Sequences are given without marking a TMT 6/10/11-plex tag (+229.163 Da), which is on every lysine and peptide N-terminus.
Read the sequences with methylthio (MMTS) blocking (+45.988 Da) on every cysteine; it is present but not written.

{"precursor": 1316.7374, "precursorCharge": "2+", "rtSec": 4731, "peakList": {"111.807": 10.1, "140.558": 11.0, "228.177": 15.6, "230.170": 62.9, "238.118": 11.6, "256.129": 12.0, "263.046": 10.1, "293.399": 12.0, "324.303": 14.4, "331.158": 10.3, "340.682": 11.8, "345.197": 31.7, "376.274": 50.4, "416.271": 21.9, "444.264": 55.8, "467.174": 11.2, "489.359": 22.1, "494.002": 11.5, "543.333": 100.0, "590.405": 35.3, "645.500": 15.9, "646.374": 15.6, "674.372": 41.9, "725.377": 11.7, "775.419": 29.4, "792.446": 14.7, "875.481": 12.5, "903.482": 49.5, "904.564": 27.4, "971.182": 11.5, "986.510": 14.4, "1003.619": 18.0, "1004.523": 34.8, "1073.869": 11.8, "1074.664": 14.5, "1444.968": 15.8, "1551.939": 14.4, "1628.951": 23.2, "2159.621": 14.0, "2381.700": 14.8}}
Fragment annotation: [(376.27, "y1 +K"), (489.36, "y2 +I"), (590.41, "y3 +T"), (904.56, "y7"), (1074.66, "y9 +AV"), (1628.95, "y15"), (345.20, "b1 +D"), (444.26, "b2 +V"), (543.33, "b3 +V"), (674.37, "b4 +M"), (775.42, "b5 +T"), (903.48, "b6 +Q"), (1004.52, "b7 +T"), (986.51, "b7-H2O"), (416.27, "a2"), (646.37, "a4"), (875.48, "a6"), (238.12, "int(PAS-H2O)"), (256.13, "int(PAS)"), (331.16, "int(TQT)"), (230.17, "cleaved tag")]
First choice: DVVMTQTPASVEAAVGGTVTIK
Reliability: 99%
Other possibilities: none in contention
Molecular formula: C109[13C]8H200N26[15N]2O37S
Precursor mass error: +1.7 ppm
Explained intensity: 73%
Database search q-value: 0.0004
Neutral mass: 2631.460 Da

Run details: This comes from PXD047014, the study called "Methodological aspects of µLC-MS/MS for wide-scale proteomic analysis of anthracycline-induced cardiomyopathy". Organism of origin: Oryctolagus cuniculus. Sample conditions: strain: New Zealand White; material: left ventricular myocardium; tmt channels: daunorubicin-treated and saline control, 3 animals each. Digest: trypsin. Precursors were fragmented using HCD; instrument: Q Exactive.